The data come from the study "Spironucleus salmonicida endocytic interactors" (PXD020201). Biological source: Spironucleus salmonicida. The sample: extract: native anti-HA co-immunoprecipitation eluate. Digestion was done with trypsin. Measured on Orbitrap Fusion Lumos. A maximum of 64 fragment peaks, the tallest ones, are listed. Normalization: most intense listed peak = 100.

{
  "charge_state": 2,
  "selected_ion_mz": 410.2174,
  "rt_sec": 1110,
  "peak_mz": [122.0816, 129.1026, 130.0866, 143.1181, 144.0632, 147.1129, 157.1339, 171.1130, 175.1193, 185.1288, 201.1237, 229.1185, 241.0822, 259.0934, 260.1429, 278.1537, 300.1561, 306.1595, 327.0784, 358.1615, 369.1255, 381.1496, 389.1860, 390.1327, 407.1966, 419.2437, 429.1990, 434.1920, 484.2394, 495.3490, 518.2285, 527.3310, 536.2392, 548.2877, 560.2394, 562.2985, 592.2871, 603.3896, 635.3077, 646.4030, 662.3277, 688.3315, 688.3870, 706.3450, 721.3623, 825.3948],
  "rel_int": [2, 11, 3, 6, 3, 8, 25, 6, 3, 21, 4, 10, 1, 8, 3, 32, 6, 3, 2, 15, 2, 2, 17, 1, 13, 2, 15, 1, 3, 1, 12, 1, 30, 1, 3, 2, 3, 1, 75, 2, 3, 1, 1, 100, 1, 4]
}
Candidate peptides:
- IAVEEMK, firm, 99%
Mods: none; Explained intensity: 90%; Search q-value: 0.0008; Source protein: Uncharacterized protein (SS50377_11797, V6LUZ0)
Interpreted peaks: {"129.1026": "y1-H2O", "130.0866": "y1-NH3", "143.1181": "internal-AV-CO", "147.1129": "y1", "157.1339": "a2", "171.1130": "internal-AV", "185.1288": "b2", "201.1237": "internal-VE-CO", "229.1185": "internal-VE", "241.0822": "internal-EE-H2O", "259.0934": "internal-EE", "260.1429": "y2-H2O", "278.1537": "y2", "300.1561": "internal-AVE", "358.1615": "internal-VEE", "389.1860": "y3-H2O", "390.1327": "internal-EEM", "407.1966": "y3", "429.1990": "internal-AVEE", "518.2285": "y4-H2O", "536.2392": "y4", "635.3077": "y5", "688.3315": "y6-H2O", "706.3450": "y6"}